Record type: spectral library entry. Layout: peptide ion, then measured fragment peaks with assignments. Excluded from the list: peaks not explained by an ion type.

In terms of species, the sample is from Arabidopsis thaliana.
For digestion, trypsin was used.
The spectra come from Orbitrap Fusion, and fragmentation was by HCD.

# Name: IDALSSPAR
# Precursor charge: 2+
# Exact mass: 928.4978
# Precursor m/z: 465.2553
(86.096,999) (immonium L/I)
(201.123,288) (a2)
(229.118,577) (b2)
(300.156,387) (b3)
(326.182,123) (y3-NH3)
(430.247,136) (y4)
(517.274,995) (y5)
(630.360,323) (y6)
(701.393,579) (y7)
(816.421,411) (y8)
Reliability: high, 99%

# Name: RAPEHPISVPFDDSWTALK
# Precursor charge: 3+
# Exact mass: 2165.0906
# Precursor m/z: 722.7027
(110.071,93) (immonium H)
(147.113,119) (y1)
(159.091,101) (immonium W)
(296.153,460) (b5++)
(344.680,309) (b6++)
(401.224,330) (b7++)
(435.734,787) (b8-H2O++)
(444.738,489) (b8++)
(454.241,230) (b4)
(485.265,339) (b9-H2O++)
(590.286,247) (y10++)
(591.301,999) (b5)
(935.449,141) (y8)
(959.544,402) (a9)
(987.546,231) (b9)
(1179.569,869) (y10)
Reliability: high, 99%

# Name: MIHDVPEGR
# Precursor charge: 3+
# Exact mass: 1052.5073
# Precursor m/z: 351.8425
(84.044,705) (immonium E-H2O)
(86.096,857) (immonium L/I)
(102.055,212) (immonium E)
(104.053,999) (immonium M)
(110.071,837) (immonium H)
(112.087,210) (immonium R-NH3)
(158.092,198) (y1-NH3)
(175.119,636) (y1)
(199.108,206) (int PE-CO)
(215.115,98) (y2-NH3)
(217.136,97) (a2)
(227.103,205) (int PE)
(229.621,288) (y4++)
(232.140,676) (y2)
(249.113,110) (b4++)
(251.151,291) (int IH)
(253.093,873) (int HD)
(284.125,114) (int PEG)
(343.173,204) (y3-H2O)
(361.183,660) (y3)
(366.178,226) (int IHD)
(382.191,236) (b3)
(405.198,100) (y7++)
(440.225,174) (y4-H2O)
(458.236,738) (y4)
(497.218,359) (b4)
(557.309,97) (y5)
Reliability: high, 99%

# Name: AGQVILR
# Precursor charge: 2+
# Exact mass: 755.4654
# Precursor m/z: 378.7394
(72.081,59) (immonium V)
(84.044,283) (immonium Q-NH3)
(86.096,747) (immonium L/I)
(101.071,812) (a2)
(112.087,63) (immonium R-NH3)
(129.066,392) (b2)
(157.110,54) (y1-H2O)
(158.093,124) (y1-NH3)
(175.119,869) (y1)
(186.087,300) (int GQ)
(213.160,68) (int VI)
(229.131,68) (a3)
(257.124,186) (b3)
(271.177,262) (y2-NH3)
(285.156,82) (int GQV)
(288.203,443) (y2)
(384.261,80) (y3-NH3)
(401.288,776) (y3)
(500.356,999) (y4)
(611.389,273) (y5-NH3)
(628.416,151) (y5)
(668.407,117) (y6-NH3)
(685.435,231) (y6)
Reliability: high, 99%

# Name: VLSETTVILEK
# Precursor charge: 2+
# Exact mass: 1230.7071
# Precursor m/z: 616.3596
(86.096,229) (immonium L/I)
(129.102,34) (y1-H2O)
(130.086,25) (y1-NH3)
(147.113,58) (y1)
(173.128,44) (int LS-CO)
(185.165,999) (a2)
(189.087,50) (int SE-CO)
(201.123,59) (int LS)
(213.160,357) (b2)
(217.082,71) (int SE)
(258.145,49) (y2-H2O)
(276.156,64) (y2)
(282.181,27) (b3-H2O)
(284.161,38) (int TTV-H2O)
(300.119,26) (int SET-H2O)
(300.192,57) (b3)
(302.171,27) (int TTV)
(314.208,26) (int TVI)
(318.130,32) (int SET)
(389.240,210) (y3)
(411.224,21) (b4-H2O)
(415.255,35) (int TTVI)
(419.177,30) (int SETT)
(431.214,26) (int LSET)
(501.279,64) (y9-H2O++)
(502.324,205) (y4)
(557.822,36) (y10-H2O++)
(601.392,81) (y5)
(607.355,22) (parent-H2O++)
(613.319,109) (b6-H2O)
(631.329,92) (b6)
(702.439,120) (y6)
(803.486,265) (y7)
(932.530,136) (y8)
(1001.547,71) (y9-H2O)
(1019.561,891) (y9)
(1132.642,93) (y10)
Reliability: high, 99%